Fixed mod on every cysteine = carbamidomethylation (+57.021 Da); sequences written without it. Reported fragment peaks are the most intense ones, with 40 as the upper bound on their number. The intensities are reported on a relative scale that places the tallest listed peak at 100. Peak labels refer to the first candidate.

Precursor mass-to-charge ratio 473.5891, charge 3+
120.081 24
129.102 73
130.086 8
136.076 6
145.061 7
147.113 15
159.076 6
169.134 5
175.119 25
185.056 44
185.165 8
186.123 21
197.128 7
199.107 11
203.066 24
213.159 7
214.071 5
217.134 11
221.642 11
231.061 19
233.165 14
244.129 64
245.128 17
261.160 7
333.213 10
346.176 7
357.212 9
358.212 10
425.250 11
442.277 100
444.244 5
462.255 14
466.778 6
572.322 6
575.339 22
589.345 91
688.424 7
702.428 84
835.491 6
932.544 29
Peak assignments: {"y1 +K": 147.113, "y3 +SV": 333.213, "y4 +E": 462.255, "y5 +L": 575.339, "y6 +I": 688.424, "y7 +F": 835.491, "y8 +P": 932.544, "y8++": 466.778, "b2 +DD": 231.061, "y1-H2O": 129.102, "y1-NH3": 130.086, "y4-H2O": 444.244, "a2": 203.066, "int. PFI": 358.212, "imm F": 120.081}
Potential peptides: {"DDAGKPFILESVK": "99%"}
Chemical formula: C64H103N15O21
Bonds covered: 8 of 12
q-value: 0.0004
From protein: Aspartate aminotransferase (DPMN_173417, A0A9D4E5F0)
Location: 69-81
Taxon: Dreissena polymorpha
Measured neutral mass: 1417.745 Da
Order not shown by the fragments: A3-K5, S11-V12

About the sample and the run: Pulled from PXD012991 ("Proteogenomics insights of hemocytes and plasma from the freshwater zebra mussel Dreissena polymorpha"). The sample analysed here came from Dreissena polymorpha. Proteolysis: trypsin. Acquired on Q Exactive.